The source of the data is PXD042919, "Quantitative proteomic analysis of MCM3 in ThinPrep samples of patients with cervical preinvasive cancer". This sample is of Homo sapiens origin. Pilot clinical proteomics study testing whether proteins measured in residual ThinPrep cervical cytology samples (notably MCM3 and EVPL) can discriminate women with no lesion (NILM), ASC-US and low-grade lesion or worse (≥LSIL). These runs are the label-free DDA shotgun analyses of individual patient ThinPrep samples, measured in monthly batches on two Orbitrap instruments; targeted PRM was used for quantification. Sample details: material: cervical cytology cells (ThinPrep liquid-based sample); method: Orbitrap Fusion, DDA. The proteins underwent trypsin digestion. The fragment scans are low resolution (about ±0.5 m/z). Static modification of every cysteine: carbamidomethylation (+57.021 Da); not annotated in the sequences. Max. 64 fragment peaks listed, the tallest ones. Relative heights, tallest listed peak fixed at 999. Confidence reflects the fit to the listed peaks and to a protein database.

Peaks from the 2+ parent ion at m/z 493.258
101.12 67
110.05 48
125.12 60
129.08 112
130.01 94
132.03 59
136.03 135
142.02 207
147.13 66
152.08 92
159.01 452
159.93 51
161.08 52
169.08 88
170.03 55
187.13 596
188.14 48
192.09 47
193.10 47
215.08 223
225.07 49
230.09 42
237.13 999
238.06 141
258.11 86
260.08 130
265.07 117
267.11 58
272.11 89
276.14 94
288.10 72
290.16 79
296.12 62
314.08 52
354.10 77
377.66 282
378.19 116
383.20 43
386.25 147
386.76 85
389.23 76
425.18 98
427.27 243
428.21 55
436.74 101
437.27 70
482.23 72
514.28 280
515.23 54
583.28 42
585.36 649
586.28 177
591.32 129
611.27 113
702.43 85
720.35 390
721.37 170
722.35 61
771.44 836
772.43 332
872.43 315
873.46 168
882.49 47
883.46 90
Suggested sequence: LTWASHE[+14.0157]K
Confidence: probable, 90%
Molecular formula: C45H68N12O13; Intensity explained: 50%; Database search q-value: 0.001; Taxon: Homo sapiens; Observed mass: 984.501 Da; Order not fixed by the main ion series: none
Assigned peaks:
147.13: y1+
290.16: y2+
427.27: y3+
514.28: y4+
585.36: y5+
771.44: y6+
386.25: y6++
872.43: y7+
436.74: y7++
215.08: b2+
129.08: y1-H2O+
272.11: y2-H2O+
383.20: b3-H2O+
187.13: a2+
110.05: immonium H
159.01: immonium W
428.21: y3+ isotope
515.23: y4+ isotope
586.28: y5+ isotope
772.43: y6+ isotope
873.46: y7+ isotope